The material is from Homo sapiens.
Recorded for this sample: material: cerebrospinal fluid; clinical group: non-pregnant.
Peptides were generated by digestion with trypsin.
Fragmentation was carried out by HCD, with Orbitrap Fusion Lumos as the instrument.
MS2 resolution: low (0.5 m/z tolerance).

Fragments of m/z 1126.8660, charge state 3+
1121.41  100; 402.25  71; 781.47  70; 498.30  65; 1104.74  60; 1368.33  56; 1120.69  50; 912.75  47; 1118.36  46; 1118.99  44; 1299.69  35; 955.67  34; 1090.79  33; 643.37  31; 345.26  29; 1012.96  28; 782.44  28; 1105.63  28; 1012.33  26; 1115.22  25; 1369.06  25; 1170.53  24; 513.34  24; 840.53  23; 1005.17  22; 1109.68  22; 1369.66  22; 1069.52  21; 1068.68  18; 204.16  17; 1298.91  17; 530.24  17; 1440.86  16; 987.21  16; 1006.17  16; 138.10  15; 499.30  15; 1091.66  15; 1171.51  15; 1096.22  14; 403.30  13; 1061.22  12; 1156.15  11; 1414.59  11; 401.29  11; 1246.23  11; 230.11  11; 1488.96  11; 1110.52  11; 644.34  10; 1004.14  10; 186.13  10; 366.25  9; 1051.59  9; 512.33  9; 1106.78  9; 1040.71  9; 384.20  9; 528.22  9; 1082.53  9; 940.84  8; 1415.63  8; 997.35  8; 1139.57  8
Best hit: LLRDPADASEAHESSSRGEAGAPGEEDIQGPTK picked at isotope +1 (low, 60%) / LLRDPADASEAHESSSR[+0.9840]GEAGAPGEEDIQGPTK (very low, 20%)
Neutral mass: 3377.576 Da (M+1 peak)
Ions assigned for the first candidate:
230.11: y_2-H2O
345.26: y_3
366.25: b_3-NH3
384.20: y_4-H2O
402.25: y_4
403.30: y_4 isotope
498.30: b_4
499.30: b_4 isotope
512.33: y_5-H2O
530.24: y_5
643.37: y_6
644.34: y_6 isotope
781.47: b_7
782.44: b_7 isotope
912.75: b_27^3
940.84: b_18^2
987.21: y_20^2
1005.17: b_19^2
1040.71: b_20^2
1051.59: y_21^2 or b_10-NH3
1104.74: b_22^2
1139.57: b_11
1170.53: y_11
1171.51: y_11 isotope
1246.23: b_25^2
1368.33: b_27^2
1369.66: y_14
1440.86: y_29^2
1488.96: b_29^2